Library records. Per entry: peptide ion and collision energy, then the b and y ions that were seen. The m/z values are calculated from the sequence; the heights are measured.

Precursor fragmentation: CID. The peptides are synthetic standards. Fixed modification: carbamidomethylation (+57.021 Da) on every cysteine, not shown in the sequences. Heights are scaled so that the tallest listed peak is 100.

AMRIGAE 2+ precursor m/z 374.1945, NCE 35
148.060 53 y1
203.085 22 b2
219.098 19 y2
276.119 14 y3
300.668 10 b6 2+
338.676 6 y6 2+
359.186 49 b3
389.203 30 y4
472.270 28 b4
529.292 23 b5
545.304 100 y5
600.329 99 b6
676.345 10 y6

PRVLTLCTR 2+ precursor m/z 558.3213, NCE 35
175.119 12 y1
254.161 19 b2
275.144 2 y4 2+
276.167 6 y2
284.184 1 b5 2+
325.668 2 y5 2+
340.726 2 b6 2+
353.230 3 b3
420.742 4 b7 2+
436.197 9 y3
466.314 12 b4
471.266 7 b8 2+
509.795 52 y8 2+
549.281 100 y4
567.361 5 b5
650.329 21 y5
680.445 23 b6
763.413 27 y6
840.476 12 b7
862.482 53 y7
941.524 17 b8

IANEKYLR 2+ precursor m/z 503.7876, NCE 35
175.119 7 y1
185.128 12 b2
288.203 10 y2
299.171 7 b3
354.706 3 y5 2+
411.727 100 y6 2+
428.214 14 b4
447.246 97 y7 2+
451.266 49 y3
556.309 3 b5
579.361 44 y4
708.404 27 y5
719.372 5 b6
822.447 51 y6
832.456 10 b7
893.484 11 y7

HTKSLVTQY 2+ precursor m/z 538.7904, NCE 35
182.081 14 y1
227.624 1 b4 2+
239.114 14 b2
284.166 1 b5 2+
310.140 19 y2
367.209 4 b3
384.224 6 b7 2+
411.187 38 y3
448.253 100 b8 2+
454.241 3 b4
470.261 3 y8 2+
510.256 31 y4
567.325 9 b5
623.340 3 y5
666.393 75 b6
710.372 3 y6
767.441 43 b7
838.467 29 y7
895.500 16 b8
939.515 22 y8

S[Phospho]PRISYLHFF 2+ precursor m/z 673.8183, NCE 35
313.155 4 y2
450.214 3 y3
517.745 16 b8 2+
534.244 2 b4
541.793 14 y8 2+
590.319 100 y9 2+
591.279 16 b9 2+
621.276 1 b5
813.393 2 y6
897.423 5 b7
926.477 1 y7
1034.482 3 b8

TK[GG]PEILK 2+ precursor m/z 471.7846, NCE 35
147.113 2 y1
260.197 2 y2
300.192 2 y5 2+
342.190 2 b5 2+
344.193 30 b2
373.281 4 y3
421.261 5 y6 2+
570.288 2 b4
599.376 100 y5
683.372 3 b5
796.456 5 b6

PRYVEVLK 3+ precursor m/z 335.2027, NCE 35
130.602 1 y2 2+
147.113 20 y1
180.136 4 y3 2+
209.116 4 b3 2+
244.658 100 y4 2+
254.161 8 b2
258.650 12 b4 2+
260.197 15 y2
294.192 2 y5 2+
323.171 41 b5 2+
359.265 33 y3
372.706 17 b6 2+
375.723 4 y6 2+
417.224 19 b3
429.248 8 b7 2+
453.774 12 y7 2+
488.308 36 y4
516.293 11 b4
587.376 1 y5
645.336 10 b5
744.404 4 b6

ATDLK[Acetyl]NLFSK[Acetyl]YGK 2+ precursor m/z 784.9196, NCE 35
288.119 6 b3
367.198 28 y3
399.721 1 b7 2+
401.203 9 b4
537.303 23 y4
571.309 24 b5
584.822 8 y9 2+
624.335 75 y5
641.364 13 y10 2+
685.352 9 b6
698.877 17 y11 2+
749.401 4 y12 2+
771.404 82 y6
798.436 16 b7
884.488 28 y7
945.504 29 b8
998.531 100 y8
1032.536 8 b9
1168.636 48 y9
1202.642 19 b10
1281.720 4 y10
1365.705 27 b11
1396.747 4 y11
1422.726 7 b12

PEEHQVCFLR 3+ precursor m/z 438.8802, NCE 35
175.119 15 y1
227.103 8 b2
247.106 8 b4 2+
288.203 13 y2
298.155 18 y4 2+
311.135 100 b5 2+
347.689 10 y5 2+
356.145 3 b3
360.669 37 b6 2+
411.718 24 y6 2+
435.271 11 y3
480.248 10 y7 2+
493.204 40 b4
514.219 3 b8 2+
544.769 24 y8 2+
595.302 89 y4
609.290 34 y9 2+
621.263 18 b5
694.370 35 y5
720.331 6 b6
822.429 5 y6

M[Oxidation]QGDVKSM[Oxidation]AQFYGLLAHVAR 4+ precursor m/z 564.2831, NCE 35
241.645 3 y4 2+
246.156 1 y2
276.101 5 b2
277.164 3 y5 2+
333.706 5 y6 2+
345.224 3 y3
382.885 2 y10 3+
390.248 1 y7 2+
418.759 5 y8 2+
448.150 6 b4
449.251 2 y12 3+
482.283 13 y4
490.712 2 b9 2+
498.262 2 y13 3+
500.290 14 y9 2+
527.273 6 y14 3+
547.218 8 b5
553.320 14 y5
554.742 5 b10 2+
569.971 6 y15 3+
573.825 8 y10 2+
602.994 47 y16 3+
628.276 3 b11 2+
637.854 5 y11 2+
641.337 13 y17 3+
660.344 100 y18 3+
666.405 7 y6
670.326 2 b18 3+
673.372 3 y12 2+
675.313 2 b6
703.030 7 y19 3+
709.808 12 b12 2+
738.318 6 b13 2+
746.890 2 y13 2+
790.406 7 y14 2+
794.860 7 b14 2+
836.510 3 y8
851.402 1 b15 2+
999.573 1 y9